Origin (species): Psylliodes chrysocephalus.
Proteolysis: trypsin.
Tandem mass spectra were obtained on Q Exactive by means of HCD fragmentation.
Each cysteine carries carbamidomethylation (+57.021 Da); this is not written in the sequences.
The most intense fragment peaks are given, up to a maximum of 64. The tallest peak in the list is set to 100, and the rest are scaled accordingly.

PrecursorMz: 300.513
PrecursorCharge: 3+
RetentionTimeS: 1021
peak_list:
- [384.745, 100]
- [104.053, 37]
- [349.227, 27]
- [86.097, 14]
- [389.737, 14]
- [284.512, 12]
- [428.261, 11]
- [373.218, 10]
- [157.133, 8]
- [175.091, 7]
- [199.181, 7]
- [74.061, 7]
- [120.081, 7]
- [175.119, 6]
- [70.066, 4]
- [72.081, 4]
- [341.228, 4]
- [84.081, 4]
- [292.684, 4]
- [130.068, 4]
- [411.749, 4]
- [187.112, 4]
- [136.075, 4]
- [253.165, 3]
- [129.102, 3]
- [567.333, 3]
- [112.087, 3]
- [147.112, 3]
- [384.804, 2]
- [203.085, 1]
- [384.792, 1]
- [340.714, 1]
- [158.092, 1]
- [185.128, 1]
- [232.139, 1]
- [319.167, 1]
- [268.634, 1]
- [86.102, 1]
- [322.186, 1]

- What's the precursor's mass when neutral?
  The neutral mass is 898.517 Da, from (m/z − 1.00728) × 3.

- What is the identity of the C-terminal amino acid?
  It is arginine (R).

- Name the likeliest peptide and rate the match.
  MAIRPVGR (99%)

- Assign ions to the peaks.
  Imm-P 70.066, Imm-V 72.081, Imm-L/I 86.097, Imm-M 104.053, Imm-R-NH3 112.087, internal-AI-CO 157.133, y1-NH3 158.092, a2 175.091, y1 175.119, internal-AI 185.128, b2 203.085, y2 232.139, y5^2 292.684, y6-NH3^2 340.714, internal-AIR 341.228, y6^2 349.227, y7^2 384.745, y4 428.261, y5-NH3 567.333

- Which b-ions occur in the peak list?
  b2.

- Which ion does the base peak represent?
  The peak at m/z 384.745 is y7^2: the last 7 residues (AIRPVGR), charge 2+.